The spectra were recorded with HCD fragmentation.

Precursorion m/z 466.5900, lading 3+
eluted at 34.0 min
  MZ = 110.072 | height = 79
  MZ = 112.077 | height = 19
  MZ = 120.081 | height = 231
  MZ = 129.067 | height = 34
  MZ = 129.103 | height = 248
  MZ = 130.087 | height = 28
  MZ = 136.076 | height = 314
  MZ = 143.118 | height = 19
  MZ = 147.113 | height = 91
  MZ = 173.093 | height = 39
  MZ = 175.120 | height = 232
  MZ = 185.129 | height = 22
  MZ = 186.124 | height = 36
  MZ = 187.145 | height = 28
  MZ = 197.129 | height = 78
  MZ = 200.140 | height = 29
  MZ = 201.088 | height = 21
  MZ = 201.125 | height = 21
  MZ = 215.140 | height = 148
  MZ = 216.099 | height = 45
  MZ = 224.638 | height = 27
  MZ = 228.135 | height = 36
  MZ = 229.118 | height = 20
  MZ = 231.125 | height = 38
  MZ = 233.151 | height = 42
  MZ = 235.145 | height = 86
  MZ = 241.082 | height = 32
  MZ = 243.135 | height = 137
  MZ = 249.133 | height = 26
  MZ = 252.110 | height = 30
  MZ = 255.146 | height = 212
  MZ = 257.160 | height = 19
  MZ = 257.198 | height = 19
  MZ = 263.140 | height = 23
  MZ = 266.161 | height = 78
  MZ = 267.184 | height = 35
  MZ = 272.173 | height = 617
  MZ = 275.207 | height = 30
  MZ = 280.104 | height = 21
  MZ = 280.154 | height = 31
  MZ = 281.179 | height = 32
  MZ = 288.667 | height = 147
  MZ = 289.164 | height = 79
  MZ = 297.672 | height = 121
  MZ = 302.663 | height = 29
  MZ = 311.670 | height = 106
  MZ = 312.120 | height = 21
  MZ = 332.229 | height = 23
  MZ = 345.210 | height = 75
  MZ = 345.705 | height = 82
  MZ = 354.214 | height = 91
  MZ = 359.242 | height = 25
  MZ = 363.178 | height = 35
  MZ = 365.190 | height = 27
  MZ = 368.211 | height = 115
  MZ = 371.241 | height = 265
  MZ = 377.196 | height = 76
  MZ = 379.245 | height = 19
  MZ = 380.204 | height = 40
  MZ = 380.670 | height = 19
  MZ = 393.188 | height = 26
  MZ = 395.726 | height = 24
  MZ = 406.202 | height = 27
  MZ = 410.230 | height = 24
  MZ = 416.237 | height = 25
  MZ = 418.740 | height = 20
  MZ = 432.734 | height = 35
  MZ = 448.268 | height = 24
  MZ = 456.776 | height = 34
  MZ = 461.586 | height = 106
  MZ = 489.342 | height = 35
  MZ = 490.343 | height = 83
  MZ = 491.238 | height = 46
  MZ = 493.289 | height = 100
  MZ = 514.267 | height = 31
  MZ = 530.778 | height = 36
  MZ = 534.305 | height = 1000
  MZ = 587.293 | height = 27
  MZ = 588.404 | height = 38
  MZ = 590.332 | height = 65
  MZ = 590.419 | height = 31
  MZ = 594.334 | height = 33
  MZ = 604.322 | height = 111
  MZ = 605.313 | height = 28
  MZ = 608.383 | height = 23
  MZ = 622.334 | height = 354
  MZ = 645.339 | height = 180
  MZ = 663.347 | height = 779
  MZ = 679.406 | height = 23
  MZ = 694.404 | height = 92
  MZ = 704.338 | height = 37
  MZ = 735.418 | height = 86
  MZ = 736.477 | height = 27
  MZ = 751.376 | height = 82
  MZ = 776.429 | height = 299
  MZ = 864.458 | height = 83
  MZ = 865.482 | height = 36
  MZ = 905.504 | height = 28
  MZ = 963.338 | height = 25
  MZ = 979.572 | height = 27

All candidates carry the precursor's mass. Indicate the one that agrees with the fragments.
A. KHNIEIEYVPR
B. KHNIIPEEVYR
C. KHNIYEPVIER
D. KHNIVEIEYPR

Answer: A
How many b and y ions match? 17 for A, 4 for B, 4 for C and 5 for D.

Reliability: 99%
Ions assigned: 110.07: immonium H; 136.08: immonium Y; 175.12: y1; 186.12: y3++; 197.13: internal-VP; 200.14: internal-NI-CO; 215.14: internal-IE-CO; 228.14: internal-NI; 235.15: internal-YV-CO; 243.14: internal-IE; 249.13: b2-NH3; 252.11: internal-HN; 255.15: y2-NH3; 263.14: internal-YV; 266.16: b2; 272.17: y2; 302.66: b5-H2O++; 311.67: b5++; 354.21: y3-NH3; 363.18: b3-NH3; 368.21: b6++; 371.24: y3; 380.20: b3; 432.73: b7++; 493.29: b4; 514.27: b8++; 534.31: y4; 594.33: a5; 604.32: b5-H2O; 605.31: b5-NH3; 622.33: b5; 645.34: y5-H2O; 663.35: y5; 735.42: b6; 776.43: y6; 864.46: b7